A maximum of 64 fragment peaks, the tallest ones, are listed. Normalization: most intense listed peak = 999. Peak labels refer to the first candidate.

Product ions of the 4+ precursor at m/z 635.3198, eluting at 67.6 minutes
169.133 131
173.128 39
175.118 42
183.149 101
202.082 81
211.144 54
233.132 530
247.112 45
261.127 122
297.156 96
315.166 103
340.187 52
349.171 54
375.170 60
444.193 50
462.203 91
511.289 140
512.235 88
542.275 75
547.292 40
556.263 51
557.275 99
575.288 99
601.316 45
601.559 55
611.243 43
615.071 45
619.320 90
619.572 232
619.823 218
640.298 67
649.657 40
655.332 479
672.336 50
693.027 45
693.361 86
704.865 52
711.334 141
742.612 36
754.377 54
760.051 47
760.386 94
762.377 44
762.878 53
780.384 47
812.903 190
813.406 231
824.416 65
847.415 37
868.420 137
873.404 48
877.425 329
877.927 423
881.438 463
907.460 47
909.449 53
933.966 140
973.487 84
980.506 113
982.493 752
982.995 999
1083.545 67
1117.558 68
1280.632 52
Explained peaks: y3+ +SDK at 349.171, y4+ +Y at 512.235, y5+ +Q at 640.298, y6+ +A at 711.334, y7+ +L at 824.416, y8+ +G at 881.438, y9+ +V at 980.506, y10+ +H at 1117.558, y11+ +Y at 1280.632, y12++ +K at 704.865, y13++ +D at 762.377, y14++ +T at 812.903, y14+++ at 542.275, y15++ +E at 877.425, y16++ +I at 933.966, y17++ +P at 982.493, y17+++ at 655.332, y18+++ +L at 693.027, y20+++ +NS at 760.051, b2+ +M(ox)I at 261.127, b3+ +N at 375.170, b4+ +S at 462.203, b5+ +L at 575.288, b6+ +P at 672.336, y15-H2O++ at 868.420, y17-H2O++ at 973.487, b4-H2O+ at 444.193, b5-CH4SO+ at 511.289, b5-H2O+ at 557.275, a2+ at 233.132, a5+ at 547.292, p-CH4SO++++ at 619.320, internal-LP-CO at 183.149, internal-NS at 202.082, internal-LP at 211.144, internal-INS-H2O at 297.156, internal-INS at 315.166, internal-PIE at 340.187, internal-PIETD at 556.263, p-CH4SO++++ iso1 at 619.572, p-CH4SO++++ iso2 at 619.823, y18+++ iso1 at 693.361, y20+++ iso1 at 760.386, y13++ iso1 at 762.878, y14++ iso1 at 813.406, y15++ iso1 at 877.927, y17++ iso1 at 982.995
Possible peptides:
1. M(ox)INSLPIETDKYHVGLAQYSDK, probability 99%
Chemical formula: C112H176N28O37S | Precursor error: +1.1 ppm | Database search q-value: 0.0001 | Neutral mass: 2537.250 Da | Order not shown by the fragments: M1-I2, S20-K22

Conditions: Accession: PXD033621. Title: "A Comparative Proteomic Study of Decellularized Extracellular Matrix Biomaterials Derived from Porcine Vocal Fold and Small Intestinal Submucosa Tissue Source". The specimen is from Sus scrofa. Sample conditions: material: small intestinal submucosa; treatment: decellularized (commercial). The proteins underwent trypsin digestion. Spectra were acquired on Orbitrap Fusion.